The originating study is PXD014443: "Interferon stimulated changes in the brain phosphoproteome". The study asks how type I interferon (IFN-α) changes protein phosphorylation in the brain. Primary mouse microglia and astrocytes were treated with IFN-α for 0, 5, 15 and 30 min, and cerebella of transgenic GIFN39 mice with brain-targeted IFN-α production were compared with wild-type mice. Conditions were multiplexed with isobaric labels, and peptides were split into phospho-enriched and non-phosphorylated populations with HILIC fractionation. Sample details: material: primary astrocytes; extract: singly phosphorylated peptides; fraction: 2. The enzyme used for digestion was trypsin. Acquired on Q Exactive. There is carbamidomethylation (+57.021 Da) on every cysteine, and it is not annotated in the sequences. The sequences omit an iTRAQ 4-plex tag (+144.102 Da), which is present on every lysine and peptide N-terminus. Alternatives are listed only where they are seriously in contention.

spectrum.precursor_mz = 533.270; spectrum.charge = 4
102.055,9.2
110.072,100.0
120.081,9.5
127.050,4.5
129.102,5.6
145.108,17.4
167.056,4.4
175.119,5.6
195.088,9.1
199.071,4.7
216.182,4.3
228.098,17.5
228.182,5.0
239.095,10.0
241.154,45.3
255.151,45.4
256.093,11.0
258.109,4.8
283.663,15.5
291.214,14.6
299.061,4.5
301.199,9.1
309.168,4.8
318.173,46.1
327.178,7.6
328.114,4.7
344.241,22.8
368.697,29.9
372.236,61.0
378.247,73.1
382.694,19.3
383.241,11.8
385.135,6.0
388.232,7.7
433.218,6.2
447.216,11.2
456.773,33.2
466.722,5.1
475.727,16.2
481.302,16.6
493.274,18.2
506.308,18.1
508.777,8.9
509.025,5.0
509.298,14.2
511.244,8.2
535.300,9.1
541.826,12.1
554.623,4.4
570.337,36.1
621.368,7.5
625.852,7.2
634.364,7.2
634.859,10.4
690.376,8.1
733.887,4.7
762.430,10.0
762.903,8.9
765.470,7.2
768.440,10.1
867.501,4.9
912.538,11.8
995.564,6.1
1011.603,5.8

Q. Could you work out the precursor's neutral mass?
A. 2129.051 Da; that is (m/z − 1.00728) times 4.

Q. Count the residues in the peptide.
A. Its length is 16 residues.

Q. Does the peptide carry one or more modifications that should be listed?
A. Yes, report phosphorylation on S6.

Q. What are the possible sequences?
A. VGAHGS(ph)EEGAVFKDSK
Confidence: 0.99

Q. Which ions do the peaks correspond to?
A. 102.055: imm E, 110.072: imm H, 120.081: imm F, 145.108: intact tag, 195.088: internal HG, 216.182: a1, 255.151: b4++, 258.109: internal EGA, 283.663: b5++, 291.214: y1, 301.199: b2, 318.173: b6-H3PO4++, 344.241: a3, 372.236: b3, 378.247: y2, 382.694: b7-H3PO4++, 383.241: y4++, 388.232: internal KD, 447.216: b8-H3PO4++, 456.773: y5++, 475.727: b9-H3PO4++, 481.302: a4, 493.274: y3, 506.308: y6++, 508.777: prec-H3PO4++++, 509.025: prec-H3PO4++++ M+1, 509.298: b4, 511.244: b10-H3PO4++, 535.300: internal FKD, 541.826: y7++, 570.337: y8++, 625.852: y9-H2O++, 634.364: internal VFKD, 634.859: y9++, 690.376: y10-H2O++, 733.887: y11-H3PO4++, 765.470: y4, 912.538: y5, 1011.603: y6

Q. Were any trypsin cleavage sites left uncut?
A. 1, on the C-terminal side of K13.

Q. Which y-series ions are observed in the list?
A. y1, y2, y3, y4, y5, y6, y7, y8 and y9.